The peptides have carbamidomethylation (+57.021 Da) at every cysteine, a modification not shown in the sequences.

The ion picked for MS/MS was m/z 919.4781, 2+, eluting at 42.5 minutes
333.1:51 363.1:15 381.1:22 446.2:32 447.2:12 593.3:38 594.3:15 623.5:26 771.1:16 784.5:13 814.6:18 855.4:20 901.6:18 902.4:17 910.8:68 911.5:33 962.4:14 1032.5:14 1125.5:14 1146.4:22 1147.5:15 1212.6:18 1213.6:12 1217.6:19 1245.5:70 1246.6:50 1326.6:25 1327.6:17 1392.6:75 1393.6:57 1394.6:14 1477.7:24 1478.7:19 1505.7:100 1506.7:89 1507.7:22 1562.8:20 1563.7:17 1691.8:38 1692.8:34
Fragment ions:
mz,ion
333.1,y3
446.2,y4
593.3,y5
962.4,y8
1125.5,y9
1212.6,y10
1326.6,y11
771.1,y13^2+
814.6,y14^2+
1032.5,b9
1146.4,b10
1245.5,b11
623.5,b11^2+
1392.6,b12
1505.7,b13
1562.8,b14
1691.8,b15
381.1,b4-H2O
1217.6,a11
1477.7,a13
910.8,p-H2O^2+
447.2,y4 isotope
594.3,y5 isotope
1147.5,b10 isotope
1213.6,y10 isotope
1246.6,b11 isotope
1327.6,y11 isotope
1393.6,b12 isotope
1506.7,b13 isotope
1563.7,b14 isotope
1692.8,b15 isotope
Putative IDs:
#1 [Gln->pyro-Glu]-QVSTLNSYRNVFIGEK [firm]
Modified residues: cyclisation to pyroglutamate on the N-terminus
Elemental formula: C82H128N22O26
Calculated mass: 1836.9370 Da
Error: +2.5 ppm

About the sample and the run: Sample conditions: run type: standard; material: synthetic tryptic peptide pool. Acquired on Orbitrap Fusion ETD with CID. Fragment tolerance: 0.5 m/z. Material: synthetic peptides.